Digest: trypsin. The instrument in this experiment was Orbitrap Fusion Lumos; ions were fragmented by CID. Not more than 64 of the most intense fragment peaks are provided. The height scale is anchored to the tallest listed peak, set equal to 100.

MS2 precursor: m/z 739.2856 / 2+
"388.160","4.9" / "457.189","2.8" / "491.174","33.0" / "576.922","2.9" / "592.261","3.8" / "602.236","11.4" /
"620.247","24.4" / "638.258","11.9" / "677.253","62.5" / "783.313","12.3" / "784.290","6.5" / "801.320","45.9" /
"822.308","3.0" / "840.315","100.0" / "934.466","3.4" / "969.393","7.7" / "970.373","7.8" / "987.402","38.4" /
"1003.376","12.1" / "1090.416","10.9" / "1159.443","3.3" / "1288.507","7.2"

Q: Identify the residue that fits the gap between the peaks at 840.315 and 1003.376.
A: Between the peaks lies a gap of 163.061, matching tyrosine (Y), for which the residue mass is 163.063.

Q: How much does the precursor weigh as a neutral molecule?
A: Mass (neutral) 1476.557 Da, computed as (m/z − 1.00728) × 2.

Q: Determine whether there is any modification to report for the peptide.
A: None to report.

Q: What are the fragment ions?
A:
y(5)+: 491.174
y(6)+: 677.253
y(7)+: 840.315
y(8)+: 1003.376
y(9)+: 1090.416
b(3)+: 388.160
b(5)+: 638.258
b(6)+: 801.320
b(7)+: 987.402
b(9)+: 1159.443
b(10)+: 1288.507
y(7)-H2O+: 822.308
b(4)-H2O+: 457.189
b(5)-H2O+: 620.247
b(6)-H2O+: 783.313
b(6)-NH3+: 784.290
b(7)-H2O+: 969.393
b(7)-NH3+: 970.373

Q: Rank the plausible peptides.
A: NSWSYYWGDEGN
Estimated probability: 99%